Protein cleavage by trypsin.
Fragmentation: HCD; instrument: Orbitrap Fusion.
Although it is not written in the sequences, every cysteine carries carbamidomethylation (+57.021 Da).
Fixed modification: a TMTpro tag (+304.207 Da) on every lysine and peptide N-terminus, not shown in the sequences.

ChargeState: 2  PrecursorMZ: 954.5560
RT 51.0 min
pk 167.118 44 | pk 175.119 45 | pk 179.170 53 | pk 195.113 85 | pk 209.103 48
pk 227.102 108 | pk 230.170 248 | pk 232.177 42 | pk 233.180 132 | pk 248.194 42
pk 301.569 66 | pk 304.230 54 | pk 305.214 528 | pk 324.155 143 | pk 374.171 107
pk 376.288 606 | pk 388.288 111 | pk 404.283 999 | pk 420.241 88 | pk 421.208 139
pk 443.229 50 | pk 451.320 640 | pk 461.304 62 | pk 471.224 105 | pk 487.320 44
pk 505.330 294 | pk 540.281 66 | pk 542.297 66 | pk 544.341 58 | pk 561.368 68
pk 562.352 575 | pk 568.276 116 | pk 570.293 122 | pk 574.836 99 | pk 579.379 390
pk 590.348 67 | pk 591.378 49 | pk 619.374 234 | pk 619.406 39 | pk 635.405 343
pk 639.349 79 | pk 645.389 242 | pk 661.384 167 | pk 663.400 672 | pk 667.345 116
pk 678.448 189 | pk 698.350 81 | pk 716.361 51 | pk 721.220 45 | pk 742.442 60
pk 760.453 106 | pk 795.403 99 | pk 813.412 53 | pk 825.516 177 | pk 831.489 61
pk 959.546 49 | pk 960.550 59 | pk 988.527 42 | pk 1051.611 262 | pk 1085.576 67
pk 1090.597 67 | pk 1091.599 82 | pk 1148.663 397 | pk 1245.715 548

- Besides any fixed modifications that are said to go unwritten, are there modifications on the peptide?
  No modification to report.

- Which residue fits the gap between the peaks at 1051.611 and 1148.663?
  The residue matching the gap of 97.052 is proline (P), residue mass 97.053.

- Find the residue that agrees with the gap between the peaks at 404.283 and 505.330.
  Measured gap 101.047 versus residue mass 101.048: a match to threonine (T).

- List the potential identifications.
  VTGTPPPEFVQK [99%]

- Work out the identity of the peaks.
    167.118 int. PP-CO
  195.113 int. PP
  227.102 int. PE
  305.214 tag ion
  324.155 int. PPE
  374.171 int. PEF
  376.288 a1
  404.283 b1
  421.208 int. PPPE
  451.320 y1
  471.224 int. PPEF
  487.320 b2-H2O
  505.330 b2
  544.341 b3-H2O
  561.368 y2-H2O
  562.352 b3
  568.276 int. PPPEF
  570.293 int. PPEFV
  574.836 y7++
  579.379 y2
  635.405 a4
  645.389 b4-H2O
  663.400 b4
  667.345 int. PPPEFV
  678.448 y3
  698.350 int. PPEFVQ
  742.442 b5-H2O
  760.453 b5
  825.516 y4
  1051.611 y6
  1148.663 y7
  1245.715 y8

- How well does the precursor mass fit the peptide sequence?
  Error -2.0 ppm vs. calculated m/z 954.5579.

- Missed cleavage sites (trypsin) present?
  No.